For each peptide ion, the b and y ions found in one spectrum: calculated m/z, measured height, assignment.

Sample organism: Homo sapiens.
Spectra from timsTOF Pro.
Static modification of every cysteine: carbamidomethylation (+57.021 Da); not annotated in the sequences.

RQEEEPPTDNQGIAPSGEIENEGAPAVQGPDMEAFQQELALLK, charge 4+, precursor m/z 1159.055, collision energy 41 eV
260.1969	71	y2
373.2809	50	y3
444.3181	25	y4
471.7846	10	y8++
543.2521	51	b4
545.3188	42	y9++
557.4021	56	y5
672.2947	85	b5
686.4447	12	y6
691.3026	73	b12++
710.8788	55	y12++
747.8446	70	b13++
769.3475	11	b6
783.3632	4	b14++
814.5033	38	y7
816.9187	40	y14++
845.4294	45	y15++
909.4587	32	y16++
942.5619	15	y8
967.4479	20	b8
968.4376	35	b18++
1024.9796	30	b19++
1043.0378	100	y19++
1082.4749	22	b9
1089.5009	35	b20++
1089.6302	30	y9
1107.0671	33	y21++
1160.6674	22	y10
1196.5178	32	b10
1211.0437	27	b22++
1228.6100	57	y23++
1239.5544	16	b23++
1275.0730	53	b24++
1289.7100	33	y11
1324.5764	25	b11
1349.6732	21	y25++
1408.6521	14	b27++
1472.6814	28	b28++
1535.7775	34	y13
1689.8517	21	y15

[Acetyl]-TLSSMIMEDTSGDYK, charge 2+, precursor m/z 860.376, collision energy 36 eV
310.1761	58	y2
785.3312	100	y7
806.3787	69	b7
914.3738	21	y8
935.4213	74	b8
1410.5763	23	b13
1573.6396	40	b14

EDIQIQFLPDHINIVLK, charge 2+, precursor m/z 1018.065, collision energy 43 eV
359.2653	53	y3
472.3493	61	y4
486.2195	100	b4
586.3923	57	y5
599.3035	29	b5
699.4763	55	y6
727.3621	49	b6
836.5353	70	y7
874.4305	66	b7
951.5622	51	y8
987.5146	48	b8
1048.6150	63	y9
1161.6990	14	y10
1308.7675	38	y11

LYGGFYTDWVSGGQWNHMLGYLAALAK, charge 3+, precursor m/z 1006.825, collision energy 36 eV
277.1547	94	b2
331.2340	54	y3
391.1976	100	b4
538.2660	83	b5
701.3293	39	b6
908.9618	83	y17++
917.4040	68	b8
1109.0491	50	y20++
1159.5730	60	y21++
1241.1046	69	y22++

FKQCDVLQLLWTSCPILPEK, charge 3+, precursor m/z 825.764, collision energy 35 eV
696.4291	80	y6
1052.0419	62	b17++
1100.5607	72	y18++
1100.5684	40	b18++
1132.5819	100	b9

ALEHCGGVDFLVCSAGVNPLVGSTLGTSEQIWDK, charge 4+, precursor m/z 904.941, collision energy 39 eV
226.1186	38	b4++
262.1397	45	y2
448.2191	21	y3
451.2299	21	b4
470.2031	46	b9++
543.7373	53	b10++
561.3031	38	y4
600.2793	62	b11++
649.8135	100	b12++
682.8383	48	y12++
689.3617	27	y5
773.3448	28	b14++
818.4043	10	y6
824.3719	22	b8
837.3741	29	b16++
865.9516	72	y16++
905.4363	46	y7
922.9731	36	y17++
939.3989	16	b9
972.5073	25	y18++
1001.0180	21	y19++
1048.9983	50	b20++
1063.5055	24	y9
1080.0526	23	y21++
1086.4673	21	b10
1098.5325	33	b21++
1176.5895	28	y10
1199.5514	13	b11
1298.6198	19	b12
1364.6692	4	y12

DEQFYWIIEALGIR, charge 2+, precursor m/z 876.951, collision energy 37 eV
345.2245	56	y3
520.2038	70	b4
683.2672	74	b5
869.3464	100	b6
884.5564	47	y8
982.4305	37	b7
1070.6357	86	y9

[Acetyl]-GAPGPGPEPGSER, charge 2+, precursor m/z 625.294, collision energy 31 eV
325.1506	37	b4
448.2150	100	y4
545.2678	25	y5
576.2776	4	b7
771.3632	19	y7
802.3730	14	b9
946.4265	3	b11
1150.5487	32	y12

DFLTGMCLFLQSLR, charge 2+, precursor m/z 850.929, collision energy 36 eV
263.1026	100	b2
288.2030	36	y2
375.2350	56	y3
376.1867	55	b3
477.2344	58	b4
503.2936	62	y4
534.2559	37	b5
616.3777	46	y5
665.2963	49	b6
763.4461	45	y6
825.3270	35	b7
876.5302	37	y7
938.4110	45	b8
1036.5608	50	y8
1085.4795	35	b9
1167.6013	28	y9
1224.6228	20	y10
1325.6704	67	y11

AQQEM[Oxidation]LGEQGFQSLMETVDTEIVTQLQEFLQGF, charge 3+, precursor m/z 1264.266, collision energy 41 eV
351.1663	66	y3
604.2396	100	b5
740.3614	61	y6
774.3451	72	b7
868.4199	80	y7
981.5040	56	y8
1309.6787	34	y11

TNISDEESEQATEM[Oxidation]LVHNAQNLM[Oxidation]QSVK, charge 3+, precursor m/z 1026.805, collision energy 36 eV
216.0979	100	b2
329.1819	20	b3
416.2140	16	b4
461.2718	65	y4
643.3195	51	y11++
660.2835	35	b6
822.9135	75	y14++
1037.5065	54	y18++
1236.0532	44	b22++
1332.0999	51	y23++
1375.6158	32	y24++